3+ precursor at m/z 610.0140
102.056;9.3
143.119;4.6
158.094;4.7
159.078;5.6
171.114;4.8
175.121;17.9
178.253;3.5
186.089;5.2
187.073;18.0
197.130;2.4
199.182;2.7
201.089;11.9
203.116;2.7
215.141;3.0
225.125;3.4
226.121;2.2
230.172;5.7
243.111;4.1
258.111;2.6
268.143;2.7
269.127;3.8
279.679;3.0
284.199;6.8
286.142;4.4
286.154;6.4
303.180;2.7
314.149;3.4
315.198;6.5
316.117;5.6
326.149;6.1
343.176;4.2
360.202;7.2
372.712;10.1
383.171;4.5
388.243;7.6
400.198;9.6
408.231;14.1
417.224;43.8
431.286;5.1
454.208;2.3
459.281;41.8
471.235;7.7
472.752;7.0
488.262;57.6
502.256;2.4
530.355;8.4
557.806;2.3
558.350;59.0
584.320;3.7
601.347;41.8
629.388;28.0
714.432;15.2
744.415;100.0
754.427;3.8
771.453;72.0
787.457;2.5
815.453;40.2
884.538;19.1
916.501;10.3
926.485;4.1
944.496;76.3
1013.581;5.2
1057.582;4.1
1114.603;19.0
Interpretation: [TMT6plex]-GTAVADAELGLLAGGQR (secure, 99%)
Monoisotopic mass: 1827.0053 Da
Error: +8.1 ppm
Share of listed intensity explained: 91%
Cleavages seen: 15 of 16
Protein's organism: Desulfitobacterium hafniense
Order not shown by the fragments: G1-T2
Peak assignments:
- b6, 744.415
- b8, 944.496
- y8, 771.453
- b4, 558.350
- y5, 488.262
- y4, 417.224
- b3, 459.281
- y6, 601.347
- b7, 815.453
- b5, 629.388
- y9, 884.538
- b10, 1114.603
- AD internal, 187.073
- y1, 175.121
- y7, 714.432
- AE internal, 201.089
- a8, 916.501
- y4-NH3, 400.198
- immonium E, 102.056
- a4, 530.355
- y5-NH3, 471.235
- b2, 388.243
- y3, 360.202
- LGL internal, 284.199
- y2-NH3, 286.154
- whole tag, 230.172
- AD-CO internal, 159.078
- DAE internal, 316.117
- GQ internal, 186.089
- y10, 1013.581
- a3, 431.286
- AV internal, 171.114
- y1-NH3, 158.094
- AV-CO internal, 143.119
- VAD internal, 286.142
- y3-NH3, 343.176
- b9, 1057.582
- b8-H2O, 926.485
- GGQ internal, 243.111
- y8-NH3, 754.427
- y6-NH3, 584.320
- AGGQ internal, 314.149
- y2, 303.180
- ADA internal, 258.111
- a7, 787.457

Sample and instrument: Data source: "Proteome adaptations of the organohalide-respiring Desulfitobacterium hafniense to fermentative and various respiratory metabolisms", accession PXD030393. In terms of species, the sample is from Desulfitobacterium hafniense DCB-2. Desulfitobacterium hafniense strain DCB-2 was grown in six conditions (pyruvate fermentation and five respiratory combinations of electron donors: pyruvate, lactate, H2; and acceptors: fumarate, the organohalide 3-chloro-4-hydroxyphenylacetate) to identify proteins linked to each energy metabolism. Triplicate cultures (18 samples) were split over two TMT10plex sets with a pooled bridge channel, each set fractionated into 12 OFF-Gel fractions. The sample: strain: DCB-2; material: cells; extract: OFF-Gel peptide fraction; fraction: 02. The proteins were cleaved with trypsin. For these measurements the instrument was Orbitrap Fusion Lumos and fragmentation was done by HCD.